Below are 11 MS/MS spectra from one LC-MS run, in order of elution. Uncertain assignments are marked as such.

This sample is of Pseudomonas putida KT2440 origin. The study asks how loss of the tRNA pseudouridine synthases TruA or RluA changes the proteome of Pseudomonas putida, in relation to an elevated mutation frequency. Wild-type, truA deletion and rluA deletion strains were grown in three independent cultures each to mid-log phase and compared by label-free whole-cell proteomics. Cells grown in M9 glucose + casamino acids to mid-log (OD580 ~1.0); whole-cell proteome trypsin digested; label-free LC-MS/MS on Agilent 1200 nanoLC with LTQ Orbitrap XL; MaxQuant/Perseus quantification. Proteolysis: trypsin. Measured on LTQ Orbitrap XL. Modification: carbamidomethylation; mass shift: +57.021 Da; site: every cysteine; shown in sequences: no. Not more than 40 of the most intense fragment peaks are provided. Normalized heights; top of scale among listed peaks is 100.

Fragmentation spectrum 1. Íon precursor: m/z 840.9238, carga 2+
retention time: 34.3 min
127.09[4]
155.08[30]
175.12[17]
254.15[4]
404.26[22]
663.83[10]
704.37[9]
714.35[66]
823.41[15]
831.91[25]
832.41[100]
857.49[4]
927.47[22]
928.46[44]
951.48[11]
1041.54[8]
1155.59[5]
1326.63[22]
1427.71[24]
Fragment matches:
175.12 → y1
404.26 → y3
704.37 → y6
928.46 → y8
1041.54 → y9
1155.59 → y10
1326.63 → y12
663.83 → y12²⁺
1427.71 → y13
714.35 → y13²⁺
155.08 → b2
254.15 → b3
823.41 → b9-NH3
127.09 → a2
831.91 → prec-H2O²⁺
832.41 → prec-NH3²⁺
Sequences that fit:
- GPVTGNNISHANN[Deamidated]KTR - fairly high
- GPVTGNNISHAN[Deamidated]NKTR - very low
Too few site-determining ions to place the modification firmly.
Cleavages seen: 9 of 15

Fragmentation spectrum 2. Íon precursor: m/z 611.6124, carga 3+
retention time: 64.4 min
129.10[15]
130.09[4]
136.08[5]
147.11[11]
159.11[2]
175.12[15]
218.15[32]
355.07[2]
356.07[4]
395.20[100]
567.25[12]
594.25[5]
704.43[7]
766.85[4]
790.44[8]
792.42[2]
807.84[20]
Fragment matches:
147.11 → y1
218.15 → y2
766.85 → y13²⁺
807.84 → b14²⁺
129.10 → y1-H2O
130.09 → y1-NH3
136.08 → imm Y
Sequences that fit:
- GNQHDELYDRVGDDAK with an M+1 precursor - low

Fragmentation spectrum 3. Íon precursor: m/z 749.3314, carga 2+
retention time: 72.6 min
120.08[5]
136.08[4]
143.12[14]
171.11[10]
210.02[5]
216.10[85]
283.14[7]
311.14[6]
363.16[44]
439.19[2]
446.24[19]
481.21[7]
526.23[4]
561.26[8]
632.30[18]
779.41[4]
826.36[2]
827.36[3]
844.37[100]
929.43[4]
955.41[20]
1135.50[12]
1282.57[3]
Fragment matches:
446.24 → y4
561.26 → y5
632.30 → y6
844.37 → y8
1135.50 → y10
1282.57 → y11
216.10 → b2
363.16 → b3
526.23 → b4
826.36 → y8-H2O
827.36 → y8-NH3
955.41 → y9-NH3
283.14 → int(FY-CO)
311.14 → int(FY)
120.08 → imm F
136.08 → imm Y
Sequences that fit:
- TNFYQPDAN[Deamidated]GQNK - high
Cleavages seen: 7 of 12 | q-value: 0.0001

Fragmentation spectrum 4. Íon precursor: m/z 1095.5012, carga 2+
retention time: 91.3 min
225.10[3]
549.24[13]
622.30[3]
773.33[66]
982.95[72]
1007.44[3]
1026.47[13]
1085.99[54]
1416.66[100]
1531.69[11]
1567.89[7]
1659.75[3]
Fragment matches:
1007.44 → y9
1416.66 → y13
1531.69 → y14
1659.75 → y15
982.95 → y18²⁺
1026.47 → y19²⁺
225.10 → b2
773.33 → b7
1085.99 → prec-H2O²⁺
549.24 → int(PAHQD)
Sequences that fit:
- HSPAHQDPQALAAGCAEWSR with an M+1 precursor - fairly high
Cleavages seen: 6 of 19 | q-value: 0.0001

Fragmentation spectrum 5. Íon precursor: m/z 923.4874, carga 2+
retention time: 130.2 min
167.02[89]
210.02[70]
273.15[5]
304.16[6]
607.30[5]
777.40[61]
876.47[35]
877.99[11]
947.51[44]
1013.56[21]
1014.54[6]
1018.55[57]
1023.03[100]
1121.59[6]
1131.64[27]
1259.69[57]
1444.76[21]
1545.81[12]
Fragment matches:
607.30 → y6
777.40 → y8
876.47 → y9
947.51 → y10
1018.55 → y11
1131.64 → y12
1259.69 → y14
1444.76 → y16
1545.81 → y17
Sequences that fit:
- GSGVTGQGALAAVGLNSGTTK - fairly high
Cleavages seen: 9 of 20 | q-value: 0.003

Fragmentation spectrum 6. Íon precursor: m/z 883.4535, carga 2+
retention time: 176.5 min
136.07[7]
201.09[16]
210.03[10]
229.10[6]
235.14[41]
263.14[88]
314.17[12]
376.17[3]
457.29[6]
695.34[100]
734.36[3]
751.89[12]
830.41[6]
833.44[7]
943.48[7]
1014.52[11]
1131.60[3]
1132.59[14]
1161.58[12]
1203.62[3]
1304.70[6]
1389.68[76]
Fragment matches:
457.29 → y4
830.41 → y7
943.48 → y8
1014.52 → y9
1161.58 → y10
1389.68 → y12
695.34 → y12²⁺
751.89 → y13²⁺
263.14 → b2
235.14 → a2
229.10 → int(PM)
314.17 → int(AIE)
376.17 → int(PMF)
136.07 → imm Y
Sequences that fit:
- VYIPMFAIEEDRGPK with an M+1 precursor - high
Cleavages seen: 7 of 14 | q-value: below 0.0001

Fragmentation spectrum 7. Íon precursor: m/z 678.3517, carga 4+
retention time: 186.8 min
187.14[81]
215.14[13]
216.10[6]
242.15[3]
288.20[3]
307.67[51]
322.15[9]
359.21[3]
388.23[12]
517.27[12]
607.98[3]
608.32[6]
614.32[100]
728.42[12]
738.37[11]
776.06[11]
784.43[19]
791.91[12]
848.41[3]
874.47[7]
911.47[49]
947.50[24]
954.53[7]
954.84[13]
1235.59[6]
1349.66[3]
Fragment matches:
388.23 → y3
517.27 → y4
614.32 → y5
307.67 → y5²⁺
784.43 → y7
947.50 → y8
1349.66 → b12
322.15 → a2
Sequences that fit:
- WYGQPHGAPELLKDAVYGLPEVNR with an M+1 precursor - fairly high
Cleavages seen: 6 of 23 | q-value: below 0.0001

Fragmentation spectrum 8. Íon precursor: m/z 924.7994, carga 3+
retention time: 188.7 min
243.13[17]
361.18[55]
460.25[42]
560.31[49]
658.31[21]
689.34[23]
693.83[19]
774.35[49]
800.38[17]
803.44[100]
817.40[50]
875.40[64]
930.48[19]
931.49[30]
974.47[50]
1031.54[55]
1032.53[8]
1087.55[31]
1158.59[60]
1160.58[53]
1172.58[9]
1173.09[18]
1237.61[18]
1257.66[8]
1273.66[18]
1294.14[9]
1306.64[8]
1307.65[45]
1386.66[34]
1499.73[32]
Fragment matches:
560.31 → y5
689.34 → y6
817.40 → y7
930.48 → y8
1031.54 → y9
1160.58 → y10
1273.66 → y11
1172.58 → y21²⁺
658.31 → b12²⁺
1386.66 → b13
693.83 → b13²⁺
1499.73 → b14
800.38 → y7-NH3
Sequences that fit:
- SVLEAENSAEREALLETLQEGQ[Deamidated]QVK - low
- SVLEAENSAEREALLETLQEGQQ[Deamidated]VK - low
Too few site-determining ions to place the modification firmly.

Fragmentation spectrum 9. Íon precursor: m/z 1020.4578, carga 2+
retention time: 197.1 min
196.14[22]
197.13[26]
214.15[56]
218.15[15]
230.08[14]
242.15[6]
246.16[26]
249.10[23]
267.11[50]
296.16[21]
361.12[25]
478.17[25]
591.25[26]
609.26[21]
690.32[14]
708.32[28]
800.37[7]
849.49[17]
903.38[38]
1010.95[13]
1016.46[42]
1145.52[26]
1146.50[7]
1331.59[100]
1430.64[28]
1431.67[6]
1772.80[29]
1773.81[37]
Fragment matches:
903.38 → y8
1016.46 → y9
1145.52 → y10
1331.59 → y11
1430.64 → y12
1772.80 → y16
267.11 → b2
609.26 → b6
708.32 → b7
249.10 → b2-H2O
478.17 → b5-H2O
591.25 → b6-H2O
690.32 → b7-H2O
1010.95 → prec-H2O²⁺
230.08 → int(GGD)
1773.81 → y16+i
Sequences that fit:
- EHGGDLVWELGSGYFGCR with an M+1 precursor - fairly high
Cleavages seen: 6 of 17 | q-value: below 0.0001

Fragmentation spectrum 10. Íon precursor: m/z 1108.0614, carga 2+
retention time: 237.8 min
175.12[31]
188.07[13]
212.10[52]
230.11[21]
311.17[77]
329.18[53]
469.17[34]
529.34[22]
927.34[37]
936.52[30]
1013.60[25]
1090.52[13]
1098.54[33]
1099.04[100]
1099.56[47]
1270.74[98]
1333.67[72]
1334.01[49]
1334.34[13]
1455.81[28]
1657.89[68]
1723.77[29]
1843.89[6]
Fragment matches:
175.12 → y1
529.34 → y5
1013.60 → y9
1270.74 → y12
1455.81 → y14
1657.89 → y16
469.17 → b4-NH3
927.34 → b9-NH3
1098.54 → prec-H2O²⁺
1099.04 → prec-NH3²⁺
329.18 → int(AGSL)
Sequences that fit:
- QNQDASDNAGSLELEIAALVR with an M+1 precursor - fairly high
Cleavages seen: 6 of 20 | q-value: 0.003

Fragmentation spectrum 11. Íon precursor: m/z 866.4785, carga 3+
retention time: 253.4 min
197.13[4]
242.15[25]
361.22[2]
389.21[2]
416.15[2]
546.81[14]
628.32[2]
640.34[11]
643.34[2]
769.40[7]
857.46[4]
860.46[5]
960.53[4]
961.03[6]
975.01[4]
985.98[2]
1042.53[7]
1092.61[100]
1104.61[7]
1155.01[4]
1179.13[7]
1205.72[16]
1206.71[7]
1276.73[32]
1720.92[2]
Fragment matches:
640.34 → y6
769.40 → y7
1092.61 → y10
546.81 → y10²⁺
1205.72 → y11
1276.73 → y12
860.46 → y16²⁺
960.53 → y18²⁺
242.15 → b3
389.21 → b4
361.22 → a4
961.03 → y18²⁺+i
Sequences that fit:
- GALFSSLTVTENVALPLIEHAGLSR with an M+2 precursor - fairly high
Cleavages seen: 9 of 24 | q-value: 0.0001